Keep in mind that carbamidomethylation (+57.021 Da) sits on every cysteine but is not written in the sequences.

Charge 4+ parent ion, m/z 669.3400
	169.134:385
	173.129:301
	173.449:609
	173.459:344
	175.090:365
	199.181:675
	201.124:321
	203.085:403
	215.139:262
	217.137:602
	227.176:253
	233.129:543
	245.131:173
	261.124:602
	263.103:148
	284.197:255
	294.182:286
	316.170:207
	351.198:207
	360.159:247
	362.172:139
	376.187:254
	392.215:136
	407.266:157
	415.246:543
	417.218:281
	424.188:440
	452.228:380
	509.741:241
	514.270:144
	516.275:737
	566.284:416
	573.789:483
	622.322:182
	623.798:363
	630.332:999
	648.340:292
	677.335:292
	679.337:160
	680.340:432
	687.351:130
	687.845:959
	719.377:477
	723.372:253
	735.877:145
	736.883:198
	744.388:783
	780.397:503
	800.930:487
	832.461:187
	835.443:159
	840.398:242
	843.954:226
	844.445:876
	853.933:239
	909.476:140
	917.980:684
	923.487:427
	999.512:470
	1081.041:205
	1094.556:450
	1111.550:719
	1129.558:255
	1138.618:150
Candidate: MAITPYYFSLIDLN[+0.9840]SDRCPIRK (98%)
Protein: L-lysine 2,3-aminomutase (kamA, Q8RHX4) | Position in protein: 59-80 | Taxon: Fusobacterium nucleatum | Measured neutral mass: 2673.331 Da | Residues the ladder does not order: M1-A2, S15-D16, R17-K22
Peak annotations:
415.246: y6^2
516.275: y8^2 +SD
573.789: y9^2 +N[+0.9840]
630.332: y10^2 +L
687.845: y11^2 +D
744.388: y12^2 +I
800.930: y13^2 +L
844.445: y14^2 +S
917.980: y15^2 +F
999.512: y16^2 +Y
1081.041: y17^2 +Y
203.085: b2 +MA
316.170: b3 +I
417.218: b4 +T
514.270: b5 +P
677.335: b6 +Y
840.398: b7 +Y
679.337: y11-NH3^2
735.877: y12-NH3^2
835.443: y14-H2O^2
175.090: a2
173.129: SL-CO internal
199.181: LI-CO internal
201.124: SL internal
215.139: IT internal
227.176: LI internal
233.129: PY-CO internal
261.124: PY internal
362.172: TPY internal
424.188: PYY internal

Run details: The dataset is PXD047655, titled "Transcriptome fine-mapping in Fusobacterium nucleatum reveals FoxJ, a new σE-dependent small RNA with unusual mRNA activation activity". The biological source of the sample is Fusobacterium nucleatum subsp. nucleatum ATCC 23726. Sample conditions: strain: ATCC 23726; material: cells; genome: NZ_CP028109.1. The proteins had been digested by trypsin. Precursors were fragmented using HCD; instrument: Orbitrap Fusion.